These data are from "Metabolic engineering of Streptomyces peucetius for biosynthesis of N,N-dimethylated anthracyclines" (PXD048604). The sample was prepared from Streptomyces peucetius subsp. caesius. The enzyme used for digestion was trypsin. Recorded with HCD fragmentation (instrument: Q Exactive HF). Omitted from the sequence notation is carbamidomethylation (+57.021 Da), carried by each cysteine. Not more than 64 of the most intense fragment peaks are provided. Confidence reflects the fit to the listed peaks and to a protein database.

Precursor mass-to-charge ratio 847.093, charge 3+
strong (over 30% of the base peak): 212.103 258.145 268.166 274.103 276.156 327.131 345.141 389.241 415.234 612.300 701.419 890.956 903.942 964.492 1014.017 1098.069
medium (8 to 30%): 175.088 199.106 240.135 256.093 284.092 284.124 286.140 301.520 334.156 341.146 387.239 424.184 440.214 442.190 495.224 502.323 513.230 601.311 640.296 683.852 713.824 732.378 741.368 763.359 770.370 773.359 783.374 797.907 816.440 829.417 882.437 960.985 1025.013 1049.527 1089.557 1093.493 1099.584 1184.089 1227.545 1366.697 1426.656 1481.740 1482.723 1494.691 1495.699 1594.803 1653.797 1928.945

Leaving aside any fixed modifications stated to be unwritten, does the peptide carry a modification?
No modification to report.

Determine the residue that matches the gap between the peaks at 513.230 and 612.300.
The distance between the peaks is 99.070, which fits the residue mass of valine (V), 99.068.

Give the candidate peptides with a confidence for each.
ATGDPAVFWLDEGRAHDAQLIEK
Confidence in the match: confident, 99%

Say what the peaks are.
- b(3)-H2O, 212.103
- int. TGD-H2O, 256.093
- y(2)-H2O, 258.145
- int. PAV, 268.166
- int. TGD, 274.103
- y(2), 276.156
- int. DPA, 284.124
- b(4)-H2O, 327.131
- int. FW, 334.156
- int. GDPA, 341.146
- b(4), 345.141
- y(3), 389.241
- int. PAVF, 415.234
- b(5)-H2O, 424.184
- b(5), 442.190
- b(6)-H2O, 495.224
- y(4), 502.323
- b(6), 513.230
- int. PAVFW, 601.311
- b(7), 612.300
- y(12)++, 683.852
- y(6), 701.419
- y(13)-H2O++, 732.378
- y(13)++, 741.368
- y(14)++, 797.907
- y(7), 816.440
- y(15)-NH3++, 882.437
- y(15)++, 890.956
- y(16)++, 964.492
- y(17)++, 1014.017
- y(18)++, 1049.527
- y(19)-NH3++, 1089.557
- y(19)++, 1098.069
- y(21)++, 1184.089
- y(12), 1366.697
- y(13), 1481.740
- y(14), 1594.803

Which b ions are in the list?
b4, b5, b6 and b7.

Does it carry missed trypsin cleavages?
Total missed: 1 (after R14).

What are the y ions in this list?
y2, y3, y4, y6, y7, y12, y13, y14, y15, y16, y17, y18, y19 and y21.